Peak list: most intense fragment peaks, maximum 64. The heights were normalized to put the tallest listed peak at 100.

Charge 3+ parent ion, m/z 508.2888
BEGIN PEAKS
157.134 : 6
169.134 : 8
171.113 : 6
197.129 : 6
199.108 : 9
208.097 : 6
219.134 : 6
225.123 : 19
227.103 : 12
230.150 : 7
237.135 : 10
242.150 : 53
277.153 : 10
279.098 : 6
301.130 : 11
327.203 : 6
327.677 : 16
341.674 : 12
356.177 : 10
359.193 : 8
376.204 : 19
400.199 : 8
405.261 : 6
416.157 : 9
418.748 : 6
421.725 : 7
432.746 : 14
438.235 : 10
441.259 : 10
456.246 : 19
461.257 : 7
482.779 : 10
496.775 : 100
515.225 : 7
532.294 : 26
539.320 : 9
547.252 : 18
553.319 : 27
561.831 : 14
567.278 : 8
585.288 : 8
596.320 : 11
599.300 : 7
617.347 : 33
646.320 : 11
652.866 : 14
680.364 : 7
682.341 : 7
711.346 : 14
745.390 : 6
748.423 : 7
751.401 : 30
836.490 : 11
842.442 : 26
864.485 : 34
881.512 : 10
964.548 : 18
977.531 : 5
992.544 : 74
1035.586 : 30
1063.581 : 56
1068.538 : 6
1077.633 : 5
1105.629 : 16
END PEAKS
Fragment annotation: y2 +IS = 219.134, b2 +IQ = 242.150, b8++ = 461.257, b9 +A = 992.544, b9++ = 496.775, b10 +I = 1105.629, b10++ = 553.319, b11++ +Q = 617.347, b12++ +A = 652.866, b2-NH3 = 225.123, a9 = 964.548, a10 = 1077.633, int. AAAI = 327.203, int. PFHRAA = 680.364
Putative peptide: IQPFHRAAAIQAIS
Chance of being right: 0.90
Modified residues: none | Chemical formula: C69H111N21O18 | Error: +2.0 ppm | Share of listed intensity explained: 38% | Cleavages seen: 6 of 13 | Protein match: Semaphorin-7A (Sema7a, Q9QUR8) | Location: 454-467 | Organism: Mus musculus | Order not shown by the fragments: I1-Q2, P3-A8, I13-S14

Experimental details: Proteolytic digestion was not part of the sample preparation. The instrument in this experiment was Q Exactive.